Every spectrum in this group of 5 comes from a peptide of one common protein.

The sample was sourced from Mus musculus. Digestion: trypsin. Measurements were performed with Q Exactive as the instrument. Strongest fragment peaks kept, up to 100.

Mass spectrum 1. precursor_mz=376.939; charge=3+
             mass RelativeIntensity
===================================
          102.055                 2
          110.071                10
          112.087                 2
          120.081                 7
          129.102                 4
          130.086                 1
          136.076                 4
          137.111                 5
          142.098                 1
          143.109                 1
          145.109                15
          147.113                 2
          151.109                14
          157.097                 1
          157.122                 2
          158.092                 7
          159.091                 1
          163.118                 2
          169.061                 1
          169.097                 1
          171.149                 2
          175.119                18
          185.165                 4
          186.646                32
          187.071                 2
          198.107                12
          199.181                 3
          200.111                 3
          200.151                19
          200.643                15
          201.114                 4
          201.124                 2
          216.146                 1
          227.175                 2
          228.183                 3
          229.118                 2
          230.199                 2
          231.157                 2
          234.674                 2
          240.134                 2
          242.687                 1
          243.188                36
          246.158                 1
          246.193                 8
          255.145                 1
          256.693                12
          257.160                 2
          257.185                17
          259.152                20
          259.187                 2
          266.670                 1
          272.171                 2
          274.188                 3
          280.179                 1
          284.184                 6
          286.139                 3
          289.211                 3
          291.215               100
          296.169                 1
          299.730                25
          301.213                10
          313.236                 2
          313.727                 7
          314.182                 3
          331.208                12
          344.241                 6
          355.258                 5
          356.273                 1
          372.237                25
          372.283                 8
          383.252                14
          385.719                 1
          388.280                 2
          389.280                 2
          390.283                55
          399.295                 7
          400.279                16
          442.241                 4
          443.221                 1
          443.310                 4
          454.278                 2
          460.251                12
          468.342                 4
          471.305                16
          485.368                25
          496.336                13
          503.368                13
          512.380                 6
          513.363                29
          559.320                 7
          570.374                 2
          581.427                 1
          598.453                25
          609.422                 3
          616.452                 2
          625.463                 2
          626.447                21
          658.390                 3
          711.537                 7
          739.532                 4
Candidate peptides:
1. (itraq4)-RVILLVK(itraq4) - 0.99
Assignments: 112.087 = R-NH3 immonium, 145.109 = cleaved tag, 151.109 = b1(2+), 199.181 = internal IL-CO, 200.643 = b2(2+), 227.175 = internal IL, 257.185 = b3(2+), 274.188 = y1-NH3, 291.215 = y1, 301.213 = b1, 313.727 = b4(2+), 372.283 = a2, 383.252 = b2-NH3, 390.283 = y2, 400.279 = b2, 485.368 = a3, 496.336 = b3-NH3, 503.368 = y3, 513.363 = b3, 598.453 = a4, 609.422 = b4-NH3, 616.452 = y4, 626.447 = b4, 711.537 = a5, 739.532 = b5

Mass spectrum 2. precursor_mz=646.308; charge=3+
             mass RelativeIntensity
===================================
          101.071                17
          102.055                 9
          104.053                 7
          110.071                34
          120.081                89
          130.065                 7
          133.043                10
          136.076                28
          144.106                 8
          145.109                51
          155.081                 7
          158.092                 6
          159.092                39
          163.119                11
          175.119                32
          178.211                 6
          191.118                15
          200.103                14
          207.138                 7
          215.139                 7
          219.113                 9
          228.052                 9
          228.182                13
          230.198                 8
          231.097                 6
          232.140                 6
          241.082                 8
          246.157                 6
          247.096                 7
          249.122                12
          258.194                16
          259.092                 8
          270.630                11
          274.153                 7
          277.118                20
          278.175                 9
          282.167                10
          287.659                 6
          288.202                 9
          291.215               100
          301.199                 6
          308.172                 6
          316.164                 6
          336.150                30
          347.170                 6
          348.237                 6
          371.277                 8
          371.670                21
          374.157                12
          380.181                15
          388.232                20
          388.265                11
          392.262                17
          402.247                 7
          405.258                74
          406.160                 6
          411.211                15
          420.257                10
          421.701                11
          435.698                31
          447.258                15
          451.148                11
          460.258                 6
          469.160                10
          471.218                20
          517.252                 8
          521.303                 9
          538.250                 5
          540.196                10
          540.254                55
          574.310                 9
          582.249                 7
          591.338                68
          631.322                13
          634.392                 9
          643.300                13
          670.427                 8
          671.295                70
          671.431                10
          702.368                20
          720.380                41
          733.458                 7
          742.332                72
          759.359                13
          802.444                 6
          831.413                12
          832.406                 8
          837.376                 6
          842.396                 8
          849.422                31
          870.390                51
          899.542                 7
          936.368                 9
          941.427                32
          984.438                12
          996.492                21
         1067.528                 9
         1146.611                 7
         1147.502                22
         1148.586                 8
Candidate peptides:
1. (itraq4)-HEEMAQAFEEWNK(itraq4) - 0.99
Assignments: 101.071 = Q immonium, 102.055 = E immonium, 104.053 = M immonium, 110.071 = H immonium, 120.081 = F immonium, 145.109 = cleaved tag, 159.092 = W immonium, 191.118 = internal AF-CO, 200.103 = internal AQ, 219.113 = internal AF, 231.097 = internal EE-CO, 241.082 = internal EE-H2O, 249.122 = internal FE-CO, 259.092 = internal EE, 270.630 = b3(2+), 277.118 = internal FE, 282.167 = b1, 287.659 = y3-NH3(2+), 291.215 = y1, 336.150 = b4(2+), 347.170 = internal QAF, 371.670 = b5(2+), 388.232 = y2-NH3, 405.258 = y2, 406.160 = internal FEE, 411.211 = b2, 435.698 = b6(2+), 471.218 = b7(2+), 540.254 = b3, 574.310 = y3-NH3, 591.338 = y3, 643.300 = a4, 671.295 = b4, 702.368 = y4-H2O, 720.380 = y4, 742.332 = b5, 831.413 = y5-H2O, 842.396 = a6, 849.422 = y5, 870.390 = b6, 941.427 = b7, 996.492 = y6, 1067.528 = y7

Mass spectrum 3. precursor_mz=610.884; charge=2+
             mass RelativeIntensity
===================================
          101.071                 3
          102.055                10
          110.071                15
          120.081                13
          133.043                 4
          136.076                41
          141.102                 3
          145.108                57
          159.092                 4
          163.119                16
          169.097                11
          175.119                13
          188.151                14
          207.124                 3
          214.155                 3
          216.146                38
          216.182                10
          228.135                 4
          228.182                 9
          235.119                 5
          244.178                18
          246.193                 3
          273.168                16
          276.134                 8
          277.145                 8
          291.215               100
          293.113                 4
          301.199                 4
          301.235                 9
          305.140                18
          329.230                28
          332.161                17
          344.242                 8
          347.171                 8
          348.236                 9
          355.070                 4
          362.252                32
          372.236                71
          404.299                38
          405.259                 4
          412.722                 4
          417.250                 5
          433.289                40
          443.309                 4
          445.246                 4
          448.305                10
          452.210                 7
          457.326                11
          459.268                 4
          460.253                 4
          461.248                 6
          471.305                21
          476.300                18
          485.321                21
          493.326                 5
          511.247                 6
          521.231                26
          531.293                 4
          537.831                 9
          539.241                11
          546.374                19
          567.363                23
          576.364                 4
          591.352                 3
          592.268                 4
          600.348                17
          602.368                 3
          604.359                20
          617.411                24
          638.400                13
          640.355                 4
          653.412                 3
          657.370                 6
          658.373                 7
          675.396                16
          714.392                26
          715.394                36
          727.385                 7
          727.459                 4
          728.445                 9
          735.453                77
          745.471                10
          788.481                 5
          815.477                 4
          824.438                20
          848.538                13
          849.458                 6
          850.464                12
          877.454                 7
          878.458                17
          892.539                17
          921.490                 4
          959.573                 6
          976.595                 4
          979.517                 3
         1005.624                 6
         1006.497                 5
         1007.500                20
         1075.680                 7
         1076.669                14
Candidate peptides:
1. (itraq4)-AIFQAIAAK(itraq4) - 0.99
Assignments: 101.071 = Q immonium, 120.081 = F immonium, 145.108 = cleaved tag, 188.151 = a1, 216.146 = b1, 291.215 = y1, 301.235 = a2, 329.230 = b2, 344.242 = y2-H2O, 347.171 = internal FQA, 362.252 = y2, 433.289 = y3, 448.305 = a3, 460.253 = internal IFQA, 476.300 = b3, 546.374 = y4, 576.364 = a4, 602.368 = precursor-NH3(2+), 604.359 = b4, 617.411 = y5, 658.373 = b5-NH3, 675.396 = b5, 728.445 = y6-NH3, 745.471 = y6, 788.481 = b6, 892.539 = y7, 1005.624 = y8

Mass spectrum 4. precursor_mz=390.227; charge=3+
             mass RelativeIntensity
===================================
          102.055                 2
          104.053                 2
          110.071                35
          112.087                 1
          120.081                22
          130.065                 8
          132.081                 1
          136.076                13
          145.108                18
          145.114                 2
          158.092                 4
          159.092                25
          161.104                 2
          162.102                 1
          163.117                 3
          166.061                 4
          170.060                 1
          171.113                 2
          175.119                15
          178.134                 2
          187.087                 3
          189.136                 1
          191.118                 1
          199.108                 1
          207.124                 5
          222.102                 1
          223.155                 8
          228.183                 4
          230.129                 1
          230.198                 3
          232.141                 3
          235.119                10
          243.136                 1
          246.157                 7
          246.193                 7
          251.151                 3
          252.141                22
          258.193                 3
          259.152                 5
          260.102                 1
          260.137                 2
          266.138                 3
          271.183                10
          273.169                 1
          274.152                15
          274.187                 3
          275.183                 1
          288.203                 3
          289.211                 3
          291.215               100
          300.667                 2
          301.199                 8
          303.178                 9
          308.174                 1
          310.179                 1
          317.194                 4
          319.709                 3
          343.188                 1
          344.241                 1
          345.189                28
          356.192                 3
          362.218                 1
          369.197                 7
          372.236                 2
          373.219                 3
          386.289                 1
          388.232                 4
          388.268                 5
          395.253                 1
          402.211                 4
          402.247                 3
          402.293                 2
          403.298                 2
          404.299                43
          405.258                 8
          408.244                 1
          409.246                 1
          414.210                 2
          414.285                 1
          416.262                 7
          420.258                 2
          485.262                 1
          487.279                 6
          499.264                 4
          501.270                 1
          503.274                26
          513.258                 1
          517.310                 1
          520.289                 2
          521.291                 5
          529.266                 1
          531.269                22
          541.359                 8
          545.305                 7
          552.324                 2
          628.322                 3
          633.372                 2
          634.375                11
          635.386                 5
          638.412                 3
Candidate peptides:
1. (itraq4)-EAWPHIK(itraq4) - 0.99
Assignments: 102.055 = E immonium, 110.071 = H immonium, 145.108 = cleaved tag, 159.092 = W immonium, 207.124 = internal PH-CO, 223.155 = internal HI-CO, 235.119 = internal PH, 246.157 = a1, 251.151 = internal HI, 271.183 = y3(2+), 274.152 = b1, 274.187 = y1-NH3, 291.215 = y1, 317.194 = a2, 319.709 = y4(2+), 345.189 = b2, 386.289 = y2-H2O, 404.299 = y2, 503.274 = a3, 513.258 = b3-H2O, 531.269 = b3, 541.359 = y3, 628.322 = b4, 638.412 = y4

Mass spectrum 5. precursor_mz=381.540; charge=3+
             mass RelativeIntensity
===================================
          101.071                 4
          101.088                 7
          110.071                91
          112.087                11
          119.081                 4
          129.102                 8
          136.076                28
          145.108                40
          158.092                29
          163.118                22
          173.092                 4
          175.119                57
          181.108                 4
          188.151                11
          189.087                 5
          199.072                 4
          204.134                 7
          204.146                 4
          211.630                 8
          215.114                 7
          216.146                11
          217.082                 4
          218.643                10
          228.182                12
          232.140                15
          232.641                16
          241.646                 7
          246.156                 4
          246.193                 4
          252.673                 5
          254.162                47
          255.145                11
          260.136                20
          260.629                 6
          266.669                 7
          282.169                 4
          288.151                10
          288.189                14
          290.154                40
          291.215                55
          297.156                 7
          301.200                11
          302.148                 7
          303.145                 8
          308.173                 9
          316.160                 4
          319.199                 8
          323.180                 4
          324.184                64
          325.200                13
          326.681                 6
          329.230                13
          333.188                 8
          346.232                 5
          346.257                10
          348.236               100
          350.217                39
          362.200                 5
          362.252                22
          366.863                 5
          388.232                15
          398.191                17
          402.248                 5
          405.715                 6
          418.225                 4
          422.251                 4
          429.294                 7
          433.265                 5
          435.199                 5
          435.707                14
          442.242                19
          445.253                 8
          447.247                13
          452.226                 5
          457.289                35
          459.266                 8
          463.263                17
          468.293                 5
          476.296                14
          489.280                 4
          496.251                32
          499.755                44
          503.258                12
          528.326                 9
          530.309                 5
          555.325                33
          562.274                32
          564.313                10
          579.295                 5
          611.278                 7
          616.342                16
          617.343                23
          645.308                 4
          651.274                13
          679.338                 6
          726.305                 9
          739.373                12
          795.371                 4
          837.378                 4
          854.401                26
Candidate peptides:
1. (itraq4)-YRDTDGK(itraq4) - 0.99
Assignments: 112.087 = R-NH3 immonium, 136.076 = Y immonium, 145.108 = cleaved tag, 232.641 = b2(2+), 290.154 = b3(2+), 291.215 = y1, 308.173 = b1, 348.236 = y2, 398.191 = b5(2+), 418.225 = y6(2+), 445.253 = y3-H2O, 447.247 = b2-NH3, 463.263 = y3, 562.274 = b3-NH3, 564.313 = y4, 579.295 = b3, 679.338 = y5, 795.371 = b5

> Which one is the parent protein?
6-phosphogluconate dehydrogenase, decarboxylating (Pgd, Q9DCD0).

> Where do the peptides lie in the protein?
RVILLVK (70-76), EAWPHIK (148-154), AIFQAIAAK (155-163), HEEMAQAFEEWNK (213-225), YRDTDGK (242-248).

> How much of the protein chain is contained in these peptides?
Of 483 residues, they cover 43 (9%).